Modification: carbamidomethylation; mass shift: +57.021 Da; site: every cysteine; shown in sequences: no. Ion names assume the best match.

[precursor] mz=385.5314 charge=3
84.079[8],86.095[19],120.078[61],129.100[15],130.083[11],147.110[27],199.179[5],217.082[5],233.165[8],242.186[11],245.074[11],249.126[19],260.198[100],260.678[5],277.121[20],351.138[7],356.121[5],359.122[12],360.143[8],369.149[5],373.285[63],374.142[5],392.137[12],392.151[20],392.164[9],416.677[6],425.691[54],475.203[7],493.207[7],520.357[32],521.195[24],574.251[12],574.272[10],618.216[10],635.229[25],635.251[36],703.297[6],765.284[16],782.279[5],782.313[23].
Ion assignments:
ion	m/z
y1 +K	147.110
y2 +L	260.198
y3 +I	373.285
y4 +F	520.357
y4^2+	260.678
b2 +FE	277.121
b3 +D	392.151
b4 +E	521.195
b5 +N	635.229
b6 +F	782.313
y2-18	242.186
b3-18	374.142
b5-17	618.216
b6-17	765.284
a2	249.126
internal DEN	359.122
immonium L/I	86.095
immonium F	120.078
Shortlist:
1) FEDENFILK (near certain)
Mods: none
Molecular formula: C54H79N11O17
Calculated mass: 1153.5655 Da
Matched intensity: 66%
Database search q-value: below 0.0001
Source protein: Peptidyl-prolyl cis-trans isomerase A (PPIA, P62937)
Taxon: Homo sapiens
Measured neutral mass: 1153.572 Da

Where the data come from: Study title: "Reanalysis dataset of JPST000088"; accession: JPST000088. Sample: Homo sapiens. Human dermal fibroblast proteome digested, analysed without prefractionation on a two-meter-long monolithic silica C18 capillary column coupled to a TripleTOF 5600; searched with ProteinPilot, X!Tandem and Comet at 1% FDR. Protein digestion was performed with trypsin. Instrument for these spectra: TripleTOF 5600.